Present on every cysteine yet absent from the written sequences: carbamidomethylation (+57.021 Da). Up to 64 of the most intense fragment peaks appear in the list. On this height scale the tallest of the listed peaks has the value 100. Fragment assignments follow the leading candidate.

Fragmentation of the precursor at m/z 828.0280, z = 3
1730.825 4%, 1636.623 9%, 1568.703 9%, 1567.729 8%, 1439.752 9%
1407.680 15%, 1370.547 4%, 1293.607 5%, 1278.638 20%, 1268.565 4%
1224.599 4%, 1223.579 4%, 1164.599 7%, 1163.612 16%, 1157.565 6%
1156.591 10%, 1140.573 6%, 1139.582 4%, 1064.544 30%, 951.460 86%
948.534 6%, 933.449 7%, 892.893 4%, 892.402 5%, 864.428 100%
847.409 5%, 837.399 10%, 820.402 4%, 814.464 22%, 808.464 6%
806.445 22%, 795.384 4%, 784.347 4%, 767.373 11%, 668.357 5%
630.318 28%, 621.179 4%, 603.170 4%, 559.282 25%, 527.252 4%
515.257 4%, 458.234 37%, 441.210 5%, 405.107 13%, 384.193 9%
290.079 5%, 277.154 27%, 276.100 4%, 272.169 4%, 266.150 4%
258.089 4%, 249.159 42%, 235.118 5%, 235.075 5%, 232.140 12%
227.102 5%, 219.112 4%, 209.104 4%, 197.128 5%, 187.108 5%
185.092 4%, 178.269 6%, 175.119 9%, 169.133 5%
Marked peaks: y8 864.428, y9 951.460, a2 249.159, y4 458.234, y10 1064.544, y6 630.318, b2 277.154, y5 559.282, y12 1278.638, y11 1163.612, y13 1407.680, internal-CED 405.107, y2 232.140, y7 767.373, y1 175.119, y7²⁺ 384.193, y9-H2O 933.449, y16²⁺ 892.402, internal-PE 227.102, internal-PH 235.118, y4-NH3 441.210, internal-EC 290.079, internal-M[Oxidation]S 235.075, y8-NH3 847.409, internal-MSG 276.100, internal-MSG-H2O 258.089, internal-SP 185.092, internal-HA 209.104
Best match: LYMSGM[Oxidation]SECEDVISPHATPEGR
Assignment confidence: 60%
Competing matches: LYM[Oxidation]SGMSECEDVISPHATPEGR [40%]
Protein: Uncharacterized protein (g.26810, A0A1B6GKN5)
Position in protein: 99-120

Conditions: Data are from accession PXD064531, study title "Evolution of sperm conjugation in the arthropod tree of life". The sample: organism: Cuerna striata; material: spermatostyles (pooled from several males); extract: SDS-PAGE gel slice, in-gel tryptic digest; fraction: gel slice 2. The protease here was trypsin. The spectra were recorded on Orbitrap Fusion Lumos.